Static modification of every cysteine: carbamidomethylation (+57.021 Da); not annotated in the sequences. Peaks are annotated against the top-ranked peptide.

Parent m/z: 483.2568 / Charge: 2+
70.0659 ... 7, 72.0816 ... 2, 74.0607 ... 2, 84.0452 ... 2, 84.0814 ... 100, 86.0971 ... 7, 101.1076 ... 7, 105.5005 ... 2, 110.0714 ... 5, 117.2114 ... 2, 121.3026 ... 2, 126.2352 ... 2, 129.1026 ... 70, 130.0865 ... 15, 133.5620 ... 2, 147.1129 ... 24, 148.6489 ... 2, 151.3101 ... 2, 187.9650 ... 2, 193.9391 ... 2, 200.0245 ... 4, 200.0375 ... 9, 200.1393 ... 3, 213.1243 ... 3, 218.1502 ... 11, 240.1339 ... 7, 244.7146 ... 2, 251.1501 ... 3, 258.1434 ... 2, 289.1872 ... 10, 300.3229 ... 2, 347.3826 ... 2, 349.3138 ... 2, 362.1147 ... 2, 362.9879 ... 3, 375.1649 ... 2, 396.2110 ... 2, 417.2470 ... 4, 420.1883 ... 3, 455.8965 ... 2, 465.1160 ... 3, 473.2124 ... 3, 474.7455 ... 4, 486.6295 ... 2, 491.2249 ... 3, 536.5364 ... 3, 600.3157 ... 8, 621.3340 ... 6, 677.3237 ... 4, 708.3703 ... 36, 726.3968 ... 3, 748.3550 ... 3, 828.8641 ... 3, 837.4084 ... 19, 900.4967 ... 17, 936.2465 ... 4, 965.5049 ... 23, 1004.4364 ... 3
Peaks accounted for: [(84.0452, "Imm-E-H2O"), (84.0814, "Imm-K-NH3"), (101.1076, "a1"), (129.1026, "y1-H2O"), (130.0865, "y1-NH3"), (147.1129, "y1"), (200.1393, "y2-H2O"), (218.1502, "y2"), (240.1339, "b2-H2O"), (258.1434, "b2"), (289.1872, "y3"), (417.2470, "y5"), (474.7455, "parent-NH3(2+)"), (621.3340, "y7"), (677.3237, "b7"), (708.3703, "y8"), (748.3550, "b8"), (837.4084, "y9"), (965.5049, "parent")]
Hits:
  KESGFGAAAK, 99%
Modifications: none; Precursor mass error: +1.3 ppm; Share of listed intensity explained: 72%; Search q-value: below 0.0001; Measured neutral mass: 964.499 Da

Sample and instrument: Conditions of this sample: organism: Treponema phagedenis; material: cell pellet. Cleavage enzyme: trypsin. Data were collected on Q Exactive.